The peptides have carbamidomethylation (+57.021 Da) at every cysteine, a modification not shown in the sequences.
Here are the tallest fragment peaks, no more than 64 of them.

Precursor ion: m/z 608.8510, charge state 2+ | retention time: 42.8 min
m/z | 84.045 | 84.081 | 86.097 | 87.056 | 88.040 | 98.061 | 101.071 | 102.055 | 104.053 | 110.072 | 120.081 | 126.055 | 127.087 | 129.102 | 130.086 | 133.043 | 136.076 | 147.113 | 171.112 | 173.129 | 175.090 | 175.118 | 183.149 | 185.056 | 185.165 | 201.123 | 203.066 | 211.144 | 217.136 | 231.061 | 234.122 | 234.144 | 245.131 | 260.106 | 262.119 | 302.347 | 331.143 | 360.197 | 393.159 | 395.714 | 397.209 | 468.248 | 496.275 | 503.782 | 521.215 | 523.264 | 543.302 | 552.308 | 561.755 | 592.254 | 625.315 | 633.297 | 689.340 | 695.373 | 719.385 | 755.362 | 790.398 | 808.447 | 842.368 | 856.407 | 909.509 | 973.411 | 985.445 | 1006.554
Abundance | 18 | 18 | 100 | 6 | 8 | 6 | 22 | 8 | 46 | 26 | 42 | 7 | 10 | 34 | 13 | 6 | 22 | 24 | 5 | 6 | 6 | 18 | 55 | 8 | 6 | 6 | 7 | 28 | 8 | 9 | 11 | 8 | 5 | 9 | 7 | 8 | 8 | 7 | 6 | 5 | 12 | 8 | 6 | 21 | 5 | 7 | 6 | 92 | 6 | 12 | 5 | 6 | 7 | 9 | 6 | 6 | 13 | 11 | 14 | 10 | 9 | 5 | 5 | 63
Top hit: LPPTLNLSSFK [99%]
Formula: C57H93N13O16 | Monoisotopic mass: 1215.6863 Da | Precursor error: +0.9 ppm | Bonds covered: 7 of 10 | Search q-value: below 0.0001 | Protein match: NECAP PHear domain-containing protein (QR46_1188, A0A132NXN0) | Organism: Giardia duodenalis
Assigned peaks: 84.081 immonium K-NH3 | 86.097 immonium L/I | 87.056 immonium N | 120.081 immonium F | 129.102 y1-H2O | 130.086 y1-NH3 | 147.113 y1 | 173.129 int. LS-CO | 183.149 a2 | 201.123 int. LS | 211.144 b2 | 468.248 y4 | 503.782 y9++ | 543.302 y10-H2O++ | 552.308 y10++ | 695.373 y6 | 808.447 y7 | 909.509 y8 | 1006.554 y9

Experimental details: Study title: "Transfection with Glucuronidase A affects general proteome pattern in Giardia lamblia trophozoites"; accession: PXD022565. The analysed material came from Giardia duodenalis assemblage B. Sample conditions: strain: WBC6; material: trophozoites; genotype: wild type (untransfected); medium: modified TYI-S-33. Digestion of the proteins employed trypsin. Mass spectrometer: Q Exactive HF. Fragmentation method: HCD.